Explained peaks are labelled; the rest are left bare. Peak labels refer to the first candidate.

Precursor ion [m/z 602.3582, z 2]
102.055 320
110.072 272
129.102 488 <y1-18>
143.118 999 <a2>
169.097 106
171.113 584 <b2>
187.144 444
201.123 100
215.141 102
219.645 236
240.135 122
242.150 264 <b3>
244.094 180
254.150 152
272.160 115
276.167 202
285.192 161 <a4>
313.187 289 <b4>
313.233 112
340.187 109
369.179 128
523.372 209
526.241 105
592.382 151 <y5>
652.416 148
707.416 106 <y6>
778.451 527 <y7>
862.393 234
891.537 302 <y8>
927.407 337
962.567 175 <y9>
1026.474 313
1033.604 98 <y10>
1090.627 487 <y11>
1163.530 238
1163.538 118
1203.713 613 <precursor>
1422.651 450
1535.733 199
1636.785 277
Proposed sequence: IGAALADLGFKK
Estimated confidence: 99%
Modifications: none; Calculated mass: 1202.7023 Da; Bonds covered: 7 of 11; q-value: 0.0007; Species: Bacillus subtilis; Order not shown by the fragments: L8-K12

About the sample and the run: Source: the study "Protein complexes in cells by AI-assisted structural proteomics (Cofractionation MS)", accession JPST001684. The biological material was derived from Bacillus subtilis subsp. subtilis str. 168. Conditions of this sample: strain: 168. Peptides were produced with trypsin as the protease. The data come from Q Exactive.